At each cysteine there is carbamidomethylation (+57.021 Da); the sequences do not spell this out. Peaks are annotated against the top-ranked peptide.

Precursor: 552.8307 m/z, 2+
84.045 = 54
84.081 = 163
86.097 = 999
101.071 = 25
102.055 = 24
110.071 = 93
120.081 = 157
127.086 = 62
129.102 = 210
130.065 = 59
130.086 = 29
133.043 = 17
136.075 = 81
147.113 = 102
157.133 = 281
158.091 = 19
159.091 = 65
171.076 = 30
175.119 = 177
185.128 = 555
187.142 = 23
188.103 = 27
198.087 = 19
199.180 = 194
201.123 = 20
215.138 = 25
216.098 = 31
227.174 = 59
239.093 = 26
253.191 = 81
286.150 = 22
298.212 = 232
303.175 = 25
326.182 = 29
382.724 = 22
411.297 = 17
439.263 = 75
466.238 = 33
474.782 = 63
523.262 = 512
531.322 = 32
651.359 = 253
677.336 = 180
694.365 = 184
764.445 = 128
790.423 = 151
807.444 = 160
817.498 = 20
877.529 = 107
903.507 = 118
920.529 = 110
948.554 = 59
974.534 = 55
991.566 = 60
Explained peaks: 175.119 y1+ +R; 303.175 y2+ +Q; 466.238 y3+ +Y; 523.262 y4+ +G; 694.365 y5+ +K[Carbamyl]; 807.444 y6+ +L; 920.529 y7+ +L; 991.566 y8+ +A; 185.128 b2+ +IA; 298.212 b3+ +L; 411.297 b4+ +L; 158.091 y1-NH3+; 286.150 y2-NH3+; 677.336 y5-NH3+; 790.423 y6-NH3+; 903.507 y7-NH3+; 974.534 y8-NH3+; 157.133 a2+; 199.180 int. LL-CO; 227.174 int. LL; 84.045 imm(Q-NH3); 86.097 imm(L/I); 101.071 imm(Q); 136.075 imm(Y)
Matches:
1. IALLK[Carbamyl]GYQR	very likely
Mods: carbamylation on K5; Precursor error: +1.6 ppm; Matched intensity: 68%; Taxon: Dreissena polymorpha; Measured neutral mass: 1103.647 Da

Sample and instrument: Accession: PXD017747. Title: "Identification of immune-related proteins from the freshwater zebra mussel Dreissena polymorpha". Organism of origin: Dreissena polymorpha. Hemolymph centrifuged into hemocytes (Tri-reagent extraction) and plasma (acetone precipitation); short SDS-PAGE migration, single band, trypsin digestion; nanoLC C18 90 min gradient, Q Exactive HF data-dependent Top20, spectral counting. Protease: trypsin. Data were collected on Q Exactive HF.